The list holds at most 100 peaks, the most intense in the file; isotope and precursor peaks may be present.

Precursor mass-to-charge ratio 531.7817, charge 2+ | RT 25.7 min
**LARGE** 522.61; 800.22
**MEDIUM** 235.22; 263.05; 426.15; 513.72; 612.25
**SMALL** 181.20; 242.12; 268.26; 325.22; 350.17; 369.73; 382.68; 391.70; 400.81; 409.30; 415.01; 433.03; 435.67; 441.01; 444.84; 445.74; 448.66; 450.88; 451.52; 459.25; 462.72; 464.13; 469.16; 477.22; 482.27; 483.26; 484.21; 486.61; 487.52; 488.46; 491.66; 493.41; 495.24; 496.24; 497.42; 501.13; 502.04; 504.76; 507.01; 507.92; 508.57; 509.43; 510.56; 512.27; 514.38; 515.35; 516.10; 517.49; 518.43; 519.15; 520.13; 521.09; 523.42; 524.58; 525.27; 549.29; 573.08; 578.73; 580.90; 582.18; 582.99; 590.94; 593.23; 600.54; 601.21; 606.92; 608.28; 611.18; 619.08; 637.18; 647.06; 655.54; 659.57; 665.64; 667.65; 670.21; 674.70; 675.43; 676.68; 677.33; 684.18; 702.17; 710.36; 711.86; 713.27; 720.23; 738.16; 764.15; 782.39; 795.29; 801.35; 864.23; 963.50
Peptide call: VYSTSVTGSR(+6) - 0.99
Chemical formula: C38[13C]6H73N13O17
Monoisotopic mass: 1061.5449 Da
Intensity explained: 61%
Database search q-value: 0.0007
Source protein: SH3 domain-binding glutamic acid-rich-like protein 3 (Sh3bgrl3, Q91VW3)
Protein positions: 6-15
Protein's organism: Mus musculus
Order taken from the database: V1-Y2, G8-R10
Ions assigned: 325.22 y3 | 426.15 y4 | 525.27 y5 | 612.25 y6 | 713.27 y7 | 800.22 y8 | 263.05 b2 | 350.17 b3 | 637.18 b6 | 738.16 b7 | 782.39 y8-H2O | 433.03 b4-H2O | 520.13 b5-H2O | 720.23 b7-H2O | 235.22 a2 | 522.61 p-H2O(2+) | 801.35 y8 isotope

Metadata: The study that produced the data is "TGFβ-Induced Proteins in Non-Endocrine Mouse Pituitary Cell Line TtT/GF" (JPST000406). The sample was sourced from Mus musculus. Conditions of this sample: strain: TtT/GF; material: cultured cells; silac mix: vehicle (light) and SB431542 TGFβ receptor I inhibitor (heavy); fraction: fraction 22. Digested with trypsin. The instrument used was LTQ Orbitrap. Fragment m/z values are accurate only to about 0.5.